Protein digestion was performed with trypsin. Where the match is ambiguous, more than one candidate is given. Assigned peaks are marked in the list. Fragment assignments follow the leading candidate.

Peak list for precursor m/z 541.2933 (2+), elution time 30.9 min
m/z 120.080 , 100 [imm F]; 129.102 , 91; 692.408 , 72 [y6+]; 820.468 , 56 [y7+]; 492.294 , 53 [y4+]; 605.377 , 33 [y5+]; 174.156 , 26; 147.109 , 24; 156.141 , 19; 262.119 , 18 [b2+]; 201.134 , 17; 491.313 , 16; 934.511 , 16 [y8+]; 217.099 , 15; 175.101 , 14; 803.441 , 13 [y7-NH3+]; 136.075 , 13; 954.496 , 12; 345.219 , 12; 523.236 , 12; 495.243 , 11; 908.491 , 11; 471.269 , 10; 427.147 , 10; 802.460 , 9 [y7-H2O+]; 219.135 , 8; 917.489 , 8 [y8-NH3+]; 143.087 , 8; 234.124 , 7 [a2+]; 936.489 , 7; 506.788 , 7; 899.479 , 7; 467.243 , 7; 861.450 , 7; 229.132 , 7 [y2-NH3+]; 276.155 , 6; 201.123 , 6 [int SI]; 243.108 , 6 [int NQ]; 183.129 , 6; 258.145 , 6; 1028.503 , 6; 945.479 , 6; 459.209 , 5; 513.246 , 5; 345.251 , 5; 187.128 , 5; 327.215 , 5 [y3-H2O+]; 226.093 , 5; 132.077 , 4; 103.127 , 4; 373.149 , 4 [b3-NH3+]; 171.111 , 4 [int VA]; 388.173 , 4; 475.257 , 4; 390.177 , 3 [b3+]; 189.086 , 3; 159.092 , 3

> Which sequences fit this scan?
FNQSIFVAR
Conf.: 99%

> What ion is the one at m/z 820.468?
The ion y7+ accounts for m/z 820.468: the last 7 residues (QSIFVAR), charge 1+.

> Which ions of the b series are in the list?
b2 and b3.

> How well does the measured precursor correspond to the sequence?
Calc. m/z 541.2931, error +0.4 ppm.